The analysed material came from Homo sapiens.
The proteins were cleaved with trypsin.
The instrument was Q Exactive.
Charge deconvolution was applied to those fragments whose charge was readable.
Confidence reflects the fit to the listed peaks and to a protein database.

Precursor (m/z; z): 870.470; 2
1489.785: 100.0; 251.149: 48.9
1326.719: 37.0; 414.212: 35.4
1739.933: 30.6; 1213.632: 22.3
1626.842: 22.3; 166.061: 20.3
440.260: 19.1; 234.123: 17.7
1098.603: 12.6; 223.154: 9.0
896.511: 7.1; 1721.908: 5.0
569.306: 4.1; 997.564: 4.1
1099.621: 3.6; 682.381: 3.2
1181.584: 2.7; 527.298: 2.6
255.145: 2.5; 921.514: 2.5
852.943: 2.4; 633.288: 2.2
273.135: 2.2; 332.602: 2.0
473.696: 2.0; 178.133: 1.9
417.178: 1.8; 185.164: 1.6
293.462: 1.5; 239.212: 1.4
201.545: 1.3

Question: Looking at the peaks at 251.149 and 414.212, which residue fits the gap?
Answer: Observed difference: 163.063. Matching residue: tyrosine (Y). Residue mass: 163.063.

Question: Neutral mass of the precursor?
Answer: First m/z − 1.00728, then × 2: 1738.925 Da.

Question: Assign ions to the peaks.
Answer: {"a2": 223.154, "b2": 251.149, "y2-NH3": 255.145, "b3": 414.212, "y4": 440.260, "b4": 527.298, "y5": 569.306, "y6": 682.381, "y8": 896.511, "y9": 997.564, "y10": 1098.603, "y11": 1213.632, "y12": 1326.719, "y13": 1489.785, "y14": 1626.842, "prec": 1739.933}

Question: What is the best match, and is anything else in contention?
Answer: IHYLDTTTLIEPAPR [almost certain]